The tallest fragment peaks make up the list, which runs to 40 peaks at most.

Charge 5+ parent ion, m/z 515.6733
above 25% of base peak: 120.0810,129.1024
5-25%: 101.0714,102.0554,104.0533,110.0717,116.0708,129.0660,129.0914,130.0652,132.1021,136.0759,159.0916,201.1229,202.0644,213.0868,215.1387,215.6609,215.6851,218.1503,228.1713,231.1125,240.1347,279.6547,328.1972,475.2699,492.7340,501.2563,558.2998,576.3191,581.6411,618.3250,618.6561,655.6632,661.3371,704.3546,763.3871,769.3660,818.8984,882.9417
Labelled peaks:
101.0714,Q immonium
102.0554,E immonium
110.0717,H immonium
120.0810,b2-H2O++
201.1229,y2-NH3
218.1503,y2
240.1347,b2-NH3
279.6547,b5-H2O++
328.1972,b3
475.2699,b4
558.2998,b5-H2O
576.3191,b5
581.6411,y14+++
704.3546,y6
Peptide: KQAFTQQIEEFKRHVEEEVKA
Estimated confidence: fairly high, 90%
Other contenders: none in contention
Modifications: none; Formula: C114H180N32O36; Theoretical neutral mass: 2573.3238 Da; Share of listed intensity explained: 36%; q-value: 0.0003; Neutral mass: 2573.330 Da; Residues whose order the peaks leave open: K1-A3, I8-V15, E16-V19, K20-A21

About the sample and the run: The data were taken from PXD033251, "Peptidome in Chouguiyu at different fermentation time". Sampled organism(s): Siniperca chuatsi. Fish homogenised in 0.01 M HCl, ethanol precipitation of protein, desalting, lyophilisation, Oasis HLB and MCX cleanup; Easy-nLC 1200 C18 90 min gradient, Q Exactive HF-X positive mode, m/z 350-1500, data-dependent top-20 MS/MS. Protease treatment was omitted before the peptides were measured. Tandem mass spectra were obtained by HCD.